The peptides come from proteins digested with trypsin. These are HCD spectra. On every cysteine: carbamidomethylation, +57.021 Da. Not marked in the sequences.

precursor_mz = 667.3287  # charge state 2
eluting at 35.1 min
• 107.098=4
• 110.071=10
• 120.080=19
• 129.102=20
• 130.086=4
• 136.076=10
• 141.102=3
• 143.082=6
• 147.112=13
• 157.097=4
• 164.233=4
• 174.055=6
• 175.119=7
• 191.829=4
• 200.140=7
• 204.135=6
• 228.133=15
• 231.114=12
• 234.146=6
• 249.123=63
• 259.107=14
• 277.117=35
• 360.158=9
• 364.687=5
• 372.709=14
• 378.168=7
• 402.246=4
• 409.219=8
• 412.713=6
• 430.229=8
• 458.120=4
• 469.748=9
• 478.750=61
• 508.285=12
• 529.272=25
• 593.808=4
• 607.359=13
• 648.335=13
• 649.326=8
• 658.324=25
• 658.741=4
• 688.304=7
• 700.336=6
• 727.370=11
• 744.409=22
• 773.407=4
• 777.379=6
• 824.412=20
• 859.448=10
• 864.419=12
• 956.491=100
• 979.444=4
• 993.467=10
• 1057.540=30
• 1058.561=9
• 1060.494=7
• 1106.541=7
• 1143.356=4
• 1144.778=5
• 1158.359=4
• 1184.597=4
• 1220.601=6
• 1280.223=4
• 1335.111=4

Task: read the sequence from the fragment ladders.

Converting the precursor at m/z 667.3287 (2+) to neutral mass gives 1332.643 Da.

y series read C-terminus first; origin at water plus a proton (19.018):
y1 175.119: +156.101 = R
y3 409.219: +234.100 = a gap (could be A + Y, or F + S, or H + P, in either order)
y4 508.285: +99.066 = V
y5 607.359: +99.074 = V
y6 744.409: +137.050 = H
y7 859.448: +115.039 = D
y8 956.491: +97.043 = P
y9 1057.540: +101.049 = T
Last y ion to whole peptide (MH+): 276.11 = a gap (could be E + F, in either order)

b ladder as read from the N-terminus, with a proton (1.007) as the base:
b2 277.117: +276.110 = a gap (could be E + F, in either order)
b3 378.168: +101.051 = T

That gives {276.110}TPDHVV{234.100}R; these steps do not settle the rest.

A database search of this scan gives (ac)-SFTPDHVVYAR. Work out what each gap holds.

- (ac)-SF: calculated 276.111, observed 276.110
- YA: calculated 234.100, observed 234.100
Whole peptide: calculated 1332.646 Da, measured 1332.643.

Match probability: 0.99
Fragment matches: 956.491 -> y8+; 249.123 -> a2+; 478.750 -> y8++; 277.117 -> b2+; 1057.540 -> y9+; 658.324 -> precursor-H2O++; 529.272 -> y9++; 744.409 -> y6+; 120.080 -> imm(F); 372.709 -> y6++; 259.107 -> b2-H2O+; 607.359 -> y5+; 508.285 -> y4+; 110.071 -> imm(H); 136.076 -> imm(Y); 859.448 -> y7+; 469.748 -> y8-H2O++; 360.158 -> b3-H2O+; 430.229 -> y7++; 409.219 -> y3+; 175.119 -> y1+; 378.168 -> b3+; 593.808 -> y10-H2O++